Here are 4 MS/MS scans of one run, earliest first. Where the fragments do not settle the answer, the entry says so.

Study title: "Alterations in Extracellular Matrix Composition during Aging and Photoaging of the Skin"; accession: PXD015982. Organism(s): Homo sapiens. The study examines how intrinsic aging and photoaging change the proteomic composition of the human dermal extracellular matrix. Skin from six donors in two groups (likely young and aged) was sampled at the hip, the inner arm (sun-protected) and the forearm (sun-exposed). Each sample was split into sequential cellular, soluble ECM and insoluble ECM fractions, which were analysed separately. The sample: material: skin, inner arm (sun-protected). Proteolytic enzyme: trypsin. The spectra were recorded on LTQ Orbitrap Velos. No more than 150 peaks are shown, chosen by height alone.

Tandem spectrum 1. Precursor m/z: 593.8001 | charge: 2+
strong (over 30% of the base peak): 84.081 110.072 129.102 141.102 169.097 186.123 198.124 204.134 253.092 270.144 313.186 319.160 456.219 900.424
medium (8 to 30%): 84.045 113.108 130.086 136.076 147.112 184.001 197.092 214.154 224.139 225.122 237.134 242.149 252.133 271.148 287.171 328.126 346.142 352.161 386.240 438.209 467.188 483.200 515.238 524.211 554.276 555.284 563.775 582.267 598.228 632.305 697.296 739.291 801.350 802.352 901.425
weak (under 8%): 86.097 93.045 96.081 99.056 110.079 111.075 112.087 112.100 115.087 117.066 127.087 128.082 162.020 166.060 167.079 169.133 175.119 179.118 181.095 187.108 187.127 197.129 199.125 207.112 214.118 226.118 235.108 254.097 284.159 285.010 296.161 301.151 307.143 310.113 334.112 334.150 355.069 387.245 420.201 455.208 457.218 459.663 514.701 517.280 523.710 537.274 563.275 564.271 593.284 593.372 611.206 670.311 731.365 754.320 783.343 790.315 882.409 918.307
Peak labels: y1 at 147.11 | y2 at 204.13 | y3 at 319.16 | y4 at 456.22 | y5 at 555.28 | y6 at 670.31 | y7 at 801.35 | y8 at 900.42 | b2 at 287.17 | b3 at 386.24 | b4 at 517.28 | b5 at 632.31 | b6 at 731.37 | y1-H2O at 129.10 | y1-NH3 at 130.09 | y2-H2O at 186.12 | y2-NH3 at 187.11 | y3-H2O at 301.15 | y4-H2O at 438.21 | y5-H2O at 537.27 | y7-H2O at 783.34 | y8-H2O at 882.41 | b2-NH3 at 270.14 | internal HDG at 310.11 | internal VMD at 346.14 | internal DVH at 352.16 | internal DVHD at 467.19 | internal MDVH at 483.20 | imm(K-NH3) at 84.08 | imm(H) at 110.07 | imm(H) isotope at 111.08 | y2-H2O isotope at 187.13 | b2-NH3 isotope at 271.15 | b3 isotope at 387.25 | y4 isotope at 457.22 | y7 isotope at 802.35 | y8 isotope at 901.43
Rank 1: TK[+57.0215]VMDVHDGK
ID confidence: moderate
Observed mass: 1185.586 Da

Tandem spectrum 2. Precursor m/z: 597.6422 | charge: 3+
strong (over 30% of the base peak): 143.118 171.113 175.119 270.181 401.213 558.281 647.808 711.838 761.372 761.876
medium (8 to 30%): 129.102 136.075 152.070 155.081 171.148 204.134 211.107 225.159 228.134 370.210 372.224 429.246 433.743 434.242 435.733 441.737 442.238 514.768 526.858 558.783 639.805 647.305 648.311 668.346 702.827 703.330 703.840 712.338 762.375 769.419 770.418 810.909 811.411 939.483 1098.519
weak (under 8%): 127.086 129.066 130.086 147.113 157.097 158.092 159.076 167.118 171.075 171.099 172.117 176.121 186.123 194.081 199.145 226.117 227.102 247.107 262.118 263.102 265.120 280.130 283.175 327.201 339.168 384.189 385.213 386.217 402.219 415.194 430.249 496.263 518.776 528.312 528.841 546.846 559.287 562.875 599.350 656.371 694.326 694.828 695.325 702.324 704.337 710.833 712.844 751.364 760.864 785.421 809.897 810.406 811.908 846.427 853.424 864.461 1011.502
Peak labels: none made
Rank 1: no confident match
Observed mass: 1789.905 Da

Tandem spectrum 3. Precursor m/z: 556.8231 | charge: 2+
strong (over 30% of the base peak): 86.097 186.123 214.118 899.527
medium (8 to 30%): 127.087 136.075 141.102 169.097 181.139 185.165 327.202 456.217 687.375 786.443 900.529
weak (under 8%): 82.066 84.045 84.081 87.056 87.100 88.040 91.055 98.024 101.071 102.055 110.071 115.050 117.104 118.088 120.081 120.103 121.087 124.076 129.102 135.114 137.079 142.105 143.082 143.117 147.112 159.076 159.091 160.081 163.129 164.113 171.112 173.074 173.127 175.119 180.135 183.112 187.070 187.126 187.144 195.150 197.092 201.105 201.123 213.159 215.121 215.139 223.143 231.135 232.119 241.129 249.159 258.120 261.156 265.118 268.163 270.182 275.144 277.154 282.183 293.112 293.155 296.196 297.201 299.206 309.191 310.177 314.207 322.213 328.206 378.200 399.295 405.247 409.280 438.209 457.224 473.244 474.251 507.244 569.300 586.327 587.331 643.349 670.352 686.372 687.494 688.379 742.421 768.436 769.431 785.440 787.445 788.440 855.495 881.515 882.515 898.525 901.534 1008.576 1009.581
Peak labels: y1 at 181.14 | y3 at 473.24 | y4 at 586.33 | y5 at 687.38 | y6 at 786.44 | y7 at 899.53 | b2 at 214.12 | b3 at 327.20 | y1-H2O at 163.13 | y1-NH3 at 164.11 | y2-NH3 at 293.16 | y3-NH3 at 456.22 | y4-NH3 at 569.30 | y5-NH3 at 670.35 | y6-H2O at 768.44 | y7-H2O at 881.52 | b2-NH3 at 197.09 | b3-H2O at 309.19 | a1 at 87.06 | a2 at 186.12 | a3 at 299.21 | internal VT-CO at 173.13 | internal VT-H2O at 183.11 | internal VL-CO at 185.17 | internal TL-CO at 187.14 | internal VT at 201.12 | internal VL at 213.16 | internal TL at 215.14 | internal LY-CO at 249.16 | internal YE-CO at 265.12 | internal LY at 277.15 | internal YE at 293.11 | internal LVT-H2O at 296.20 | internal LVT at 314.21 | internal TLY at 378.20 | internal TLYE at 507.24 | imm(E-H2O) at 84.05 | imm(L/I) at 86.10 | imm(E) at 102.06 | imm(Y) at 136.08 | imm(L/I) isotope at 87.10 | imm(Y) isotope at 137.08 | a2 isotope at 187.13 | b2 isotope at 215.12 | internal LVT-H2O isotope at 297.20 | b3 isotope at 328.21 | y3-NH3 isotope at 457.22 | y3 isotope at 474.25 | y4 isotope at 587.33 | y5 isotope at 688.38 | y6 isotope at 787.45 | y7-H2O isotope at 882.52 | y7 isotope at 900.53 | y7 2nd isotope at 901.53
Rank 1: NVLVTLYER[+6.0201]
ID confidence: very high
Formula: C44[13C]6H83N13O15
Share of listed intensity explained: 78%
Cleavages seen: 6 of 8
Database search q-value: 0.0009
Observed mass: 1111.632 Da

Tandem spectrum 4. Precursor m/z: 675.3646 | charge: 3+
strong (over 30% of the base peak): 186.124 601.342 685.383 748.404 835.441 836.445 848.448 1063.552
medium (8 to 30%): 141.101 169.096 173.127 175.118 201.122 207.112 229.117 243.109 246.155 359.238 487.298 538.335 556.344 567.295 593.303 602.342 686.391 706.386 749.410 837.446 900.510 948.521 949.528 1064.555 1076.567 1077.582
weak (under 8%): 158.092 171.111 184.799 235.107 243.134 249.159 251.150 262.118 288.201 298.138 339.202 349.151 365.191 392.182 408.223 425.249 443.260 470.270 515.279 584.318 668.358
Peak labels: y1 at 175.12 | y2 at 246.16 | y3 at 359.24 | y4 at 487.30 | y5 at 601.34 | y6 at 748.40 | y7 at 835.44 | y8 at 948.52 | y9 at 1063.55 | b2 at 171.11 | b4 at 443.26 | b5 at 556.34 | b6 at 685.38 | b7 at 848.45 | b9 at 1076.57 | y1-NH3 at 158.09 | y4-NH3 at 470.27 | y5-NH3 at 584.32 | b3-NH3 at 339.20 | b4-H2O at 425.25 | b5-H2O at 538.34 | b6-NH3 at 668.36 | internal SL-CO at 173.13 | internal SL at 201.12 | internal SF-CO at 207.11 | internal LD at 229.12 | internal SF at 235.11 | internal NQ at 243.11 | internal LE at 243.13 | internal FN at 262.12 | internal SFN at 349.15 | internal YLD at 392.18 | internal K[+57.0215]SLE at 515.28 | y5 isotope at 602.34 | b6 isotope at 686.39 | y6 isotope at 749.41 | y7 isotope at 836.45 | y7 2nd isotope at 837.45 | y8 isotope at 949.53 | y9 isotope at 1064.56
Rank 1: GLK[+57.0215]SLEYLDLSFNQIAR
ID confidence: low
Not ruled out: [+57.0215]-GLKSLEYLDLSFNQIAR - very low
Same sequence; the site is what is uncertain.
Observed mass: 2023.072 Da